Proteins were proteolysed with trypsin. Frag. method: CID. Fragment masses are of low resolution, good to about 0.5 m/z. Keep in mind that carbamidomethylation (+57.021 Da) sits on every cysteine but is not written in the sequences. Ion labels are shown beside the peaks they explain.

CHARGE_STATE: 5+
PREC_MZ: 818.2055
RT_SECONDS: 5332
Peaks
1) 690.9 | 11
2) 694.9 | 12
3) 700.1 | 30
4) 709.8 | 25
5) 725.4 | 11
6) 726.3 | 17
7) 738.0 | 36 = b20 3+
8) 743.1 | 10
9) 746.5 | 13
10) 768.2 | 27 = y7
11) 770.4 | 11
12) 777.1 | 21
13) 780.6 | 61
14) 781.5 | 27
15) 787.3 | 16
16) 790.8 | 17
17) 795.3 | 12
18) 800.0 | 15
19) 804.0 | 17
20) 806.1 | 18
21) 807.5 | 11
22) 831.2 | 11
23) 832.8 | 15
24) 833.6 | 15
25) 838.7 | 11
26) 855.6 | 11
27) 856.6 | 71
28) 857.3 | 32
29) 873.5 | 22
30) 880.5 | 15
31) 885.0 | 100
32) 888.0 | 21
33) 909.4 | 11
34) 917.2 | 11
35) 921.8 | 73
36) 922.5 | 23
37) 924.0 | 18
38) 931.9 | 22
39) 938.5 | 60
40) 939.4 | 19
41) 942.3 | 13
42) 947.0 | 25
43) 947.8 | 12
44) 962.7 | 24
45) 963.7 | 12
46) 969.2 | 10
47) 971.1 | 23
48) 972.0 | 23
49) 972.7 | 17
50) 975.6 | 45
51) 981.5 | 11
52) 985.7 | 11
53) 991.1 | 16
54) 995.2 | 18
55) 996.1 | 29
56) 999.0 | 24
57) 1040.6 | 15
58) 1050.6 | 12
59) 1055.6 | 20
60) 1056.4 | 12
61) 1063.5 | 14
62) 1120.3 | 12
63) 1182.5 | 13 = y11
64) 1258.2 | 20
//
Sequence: GMNTFLFRPHCGEAGALTHLMTAFMIADDISHGLNLK
Confidence: high, 90%
Modified residues: only the fixed ones
Elemental formula: C180H280N50O51S4
Theoretical neutral mass: 4085.9736 Da
Error: +4.3 ppm
Bond coverage: 3 of 36
Observed mass: 4085.991 Da
Residues whose order the peaks leave open: G1-L20, M21-I26, A27-I30, S31-K37